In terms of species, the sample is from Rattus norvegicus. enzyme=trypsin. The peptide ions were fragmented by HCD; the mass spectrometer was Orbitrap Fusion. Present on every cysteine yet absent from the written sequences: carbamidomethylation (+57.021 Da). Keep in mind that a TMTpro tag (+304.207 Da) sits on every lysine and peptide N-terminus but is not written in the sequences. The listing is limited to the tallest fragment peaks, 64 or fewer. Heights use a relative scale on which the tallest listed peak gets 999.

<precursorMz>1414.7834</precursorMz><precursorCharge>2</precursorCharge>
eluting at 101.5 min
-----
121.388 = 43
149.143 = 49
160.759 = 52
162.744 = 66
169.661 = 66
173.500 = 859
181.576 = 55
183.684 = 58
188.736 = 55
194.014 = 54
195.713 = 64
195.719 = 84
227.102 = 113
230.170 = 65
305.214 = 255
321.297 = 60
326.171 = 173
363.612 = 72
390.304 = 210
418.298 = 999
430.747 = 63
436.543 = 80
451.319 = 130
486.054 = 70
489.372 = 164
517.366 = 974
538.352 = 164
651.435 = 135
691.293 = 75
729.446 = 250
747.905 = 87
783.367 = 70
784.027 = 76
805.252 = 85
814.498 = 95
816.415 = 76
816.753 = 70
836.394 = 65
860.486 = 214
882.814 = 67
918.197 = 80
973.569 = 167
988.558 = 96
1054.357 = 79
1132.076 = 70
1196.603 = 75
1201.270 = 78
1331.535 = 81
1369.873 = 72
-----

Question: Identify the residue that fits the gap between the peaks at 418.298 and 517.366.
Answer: The observed gap, 99.068, agrees with the residue mass of valine (V), 99.068.

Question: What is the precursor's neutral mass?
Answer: The expression (m/z − 1.00728) × 2 evaluates to 2827.552 Da.

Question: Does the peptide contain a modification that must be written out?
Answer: Negative.

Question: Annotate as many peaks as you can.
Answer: 227.102 (internal-PE), 305.214 (tag ion), 326.171 (internal-PEV), 390.304 (a1), 418.298 (b1), 451.319 (y1), 489.372 (a2), 517.366 (b2), 538.352 (y2), 651.435 (y3), 729.446 (b4), 814.498 (y4), 860.486 (b5), 973.569 (b6), 988.558 (y6)

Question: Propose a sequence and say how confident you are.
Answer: {"LVPDMIPEVVSEQVSSYLSK": 0.99}

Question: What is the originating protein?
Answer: Cytosolic non-specific dipeptidase (Cndp2, Q6Q0N1), residues 344 to 363 (other genes whose proteins hold it: 1).

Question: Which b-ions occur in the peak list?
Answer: b1, b2, b4, b5 and b6.